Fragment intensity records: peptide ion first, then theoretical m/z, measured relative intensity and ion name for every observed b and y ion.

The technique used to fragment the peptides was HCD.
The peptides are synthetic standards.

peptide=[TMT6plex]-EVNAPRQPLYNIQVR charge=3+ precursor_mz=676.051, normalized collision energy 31
	175.1190, 1.000 [y1]
	448.7612, 1.000 [b6²⁺]
	643.3613, 1.000 [b4]
	756.4120, 1.000 [b11²⁺]
	812.9540, 0.500 [b12²⁺]
	876.9833, 1.000 [b13²⁺]
	926.5176, 0.500 [b14²⁺]
	1002.5731, 1.000 [y8]

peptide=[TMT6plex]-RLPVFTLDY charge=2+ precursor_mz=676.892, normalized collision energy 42
	182.0812, 0.700 [y1]
	297.1081, 0.500 [y2]
	348.2419, 0.556 [b4²⁺]
	386.2713, 1.000 [b1]
	421.7761, 0.978 [b5²⁺]
	472.3000, 0.778 [b6²⁺]
	499.3554, 0.222 [b2]
	528.8420, 0.211 [b7²⁺]
	586.3555, 0.789 [b8²⁺]
	596.4081, 0.122 [b3]
	695.4766, 0.611 [b4]
	842.5450, 0.422 [b5]
	943.5927, 0.344 [b6]
	1171.7036, 0.089 [b8]

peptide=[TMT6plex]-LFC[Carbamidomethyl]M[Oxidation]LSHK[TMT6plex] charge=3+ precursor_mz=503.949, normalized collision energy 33
	257.1710, 0.800 [y2²⁺]
	300.6870, 0.460 [y3²⁺]
	343.2543, 0.120 [b1]
	357.2290, 0.130 [y4²⁺]
	376.2757, 0.990 [y1]
	490.3227, 0.260 [b2]
	510.7620, 0.030 [y6²⁺]
	513.3347, 1.000 [y2]
	567.7855, 0.040 [b7²⁺]
	584.2963, 0.030 [y7²⁺]
	600.3667, 0.750 [y3]
	650.3533, 0.400 [b3]
	713.4507, 0.120 [y4]
	797.3887, 0.260 [b4]
	910.4728, 0.080 [b5]
	997.5048, 0.060 [b6]

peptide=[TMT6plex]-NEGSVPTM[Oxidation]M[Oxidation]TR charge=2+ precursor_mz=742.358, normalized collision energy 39
	175.1190, 0.310 [y1]
	276.1666, 0.150 [y2]
	344.2131, 0.300 [b1]
	423.2020, 0.030 [y3]
	473.2557, 0.390 [b2]
	506.2335, 0.020 [y9²⁺]
	530.2772, 0.110 [b3]
	617.3092, 0.480 [b4]
	716.3776, 1.000 [b5]
	768.3379, 0.030 [y6]
	813.4304, 0.010 [b6]
	914.4781, 0.090 [b7]
	1011.4598, 0.010 [y9]
	1061.5134, 0.020 [b8]

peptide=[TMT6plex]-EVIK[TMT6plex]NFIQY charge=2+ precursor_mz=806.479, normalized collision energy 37
	182.0812, 0.030 [y1]
	310.1397, 0.030 [y2]
	359.2128, 0.480 [b1]
	458.2812, 0.490 [b2]
	464.8152, 0.200 [b4²⁺]
	521.8367, 0.830 [b5²⁺]
	571.3653, 0.320 [b3]
	595.3709, 1.000 [b6²⁺]
	651.9129, 0.430 [b7²⁺]
	715.9422, 0.290 [b8²⁺]
	928.6232, 0.080 [b4]
	1041.5930, 0.110 [y6]
	1042.6661, 0.150 [b5]
	1154.6771, 0.080 [y7]
	1189.7345, 0.090 [b6]
	1253.7455, 0.060 [y8]
	1302.8186, 0.020 [b7]

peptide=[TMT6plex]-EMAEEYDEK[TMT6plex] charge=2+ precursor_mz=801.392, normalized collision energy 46
	359.2128, 1.000 [b1]
	376.2757, 0.230 [y1]
	490.2533, 0.580 [b2]
	505.3183, 0.270 [y2]
	561.2904, 0.330 [b3]
	620.3453, 0.060 [y3]
	690.3330, 0.320 [b4]
	783.4086, 0.060 [y4]
	819.3756, 0.160 [b5]
	912.4512, 0.020 [y5]
	982.4389, 0.020 [b6]
	1041.4938, 0.010 [y6]
	1097.4658, 0.060 [b7]

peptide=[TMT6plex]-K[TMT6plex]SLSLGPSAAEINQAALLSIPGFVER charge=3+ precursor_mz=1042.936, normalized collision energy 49
	175.1190, 0.550 [y1]
	202.1186, 0.020 [y3²⁺]
	294.2177, 0.050 [b1²⁺]
	304.1616, 0.150 [y2]
	337.7337, 0.220 [b2²⁺]
	394.2757, 0.340 [b3²⁺]
	403.2299, 0.030 [y3]
	437.7917, 0.890 [b4²⁺]
	494.3338, 0.400 [b5²⁺]
	522.8445, 1.000 [b6²⁺]
	550.2984, 0.040 [y4]
	571.3709, 0.140 [b7²⁺]
	587.4281, 0.480 [b1]
	607.3198, 0.060 [y5]
	614.8869, 0.650 [b8²⁺]
	650.4055, 0.230 [b9²⁺]
	674.4601, 0.370 [b2]
	685.9240, 0.190 [b10²⁺]
	704.3726, 0.460 [y6]
	750.4453, 0.110 [b11²⁺]
	787.5442, 0.290 [b3]
	817.4567, 0.060 [y7]
	874.5762, 0.530 [b4]
	904.4887, 0.130 [y8]
	987.6603, 0.270 [b5]
	1017.5728, 0.110 [y9]
	1044.6818, 0.370 [b6]
	1130.6569, 0.060 [y10]
	1201.6940, 0.080 [y11]
	1228.7666, 0.050 [b8]
	1272.7311, 0.050 [y12]
	1299.8037, 0.070 [b9]
	1499.8834, 0.030 [b11]

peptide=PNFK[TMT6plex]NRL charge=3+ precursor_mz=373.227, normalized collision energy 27
	132.1019, 0.010 [y1]
	212.1030, 0.060 [b2]
	358.7183, 0.010 [b4²⁺]
	380.2556, 0.080 [y4²⁺]
	402.2459, 0.050 [y3]
	453.7898, 0.370 [y5²⁺]
	493.7903, 0.050 [b6²⁺]
	510.8112, 1.000 [y6²⁺]